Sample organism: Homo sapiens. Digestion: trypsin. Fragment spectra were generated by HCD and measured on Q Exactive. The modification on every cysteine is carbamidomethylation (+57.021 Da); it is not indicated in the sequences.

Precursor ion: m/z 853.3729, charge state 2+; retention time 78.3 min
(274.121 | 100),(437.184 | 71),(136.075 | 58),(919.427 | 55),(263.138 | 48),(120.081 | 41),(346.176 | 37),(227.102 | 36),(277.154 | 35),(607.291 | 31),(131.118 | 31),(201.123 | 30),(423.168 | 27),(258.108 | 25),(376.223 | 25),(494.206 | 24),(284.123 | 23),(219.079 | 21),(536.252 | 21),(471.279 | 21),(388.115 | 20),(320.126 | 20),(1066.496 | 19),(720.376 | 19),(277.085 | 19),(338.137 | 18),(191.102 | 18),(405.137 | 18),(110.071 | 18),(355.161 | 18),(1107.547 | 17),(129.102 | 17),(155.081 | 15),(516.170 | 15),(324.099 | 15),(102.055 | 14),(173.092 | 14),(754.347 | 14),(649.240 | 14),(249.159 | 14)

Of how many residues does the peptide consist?
Residues: 14.

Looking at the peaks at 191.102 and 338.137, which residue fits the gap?
The spacing of 147.035 matches methionine (M) with oxidation, whose residue mass is 147.035.

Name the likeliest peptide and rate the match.
1) LCYVALDFEQEM[+15.9949]AT (0.99)

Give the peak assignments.
102.055 is y1-H2O, 120.081 is immonium F, 136.075 is immonium Y, 173.092 is y2-H2O, 191.102 is y2, 274.121 is b2, 320.126 is y3-H2O, 338.137 is y3, 423.168 is int. CYV, 437.184 is b3, 494.206 is int. CYVA, 536.252 is b4, 607.291 is b5, 720.376 is b6

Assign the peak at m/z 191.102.
The annotation at m/z 191.102 is y2, which stands for the last 2 residues (AT), charge 1+.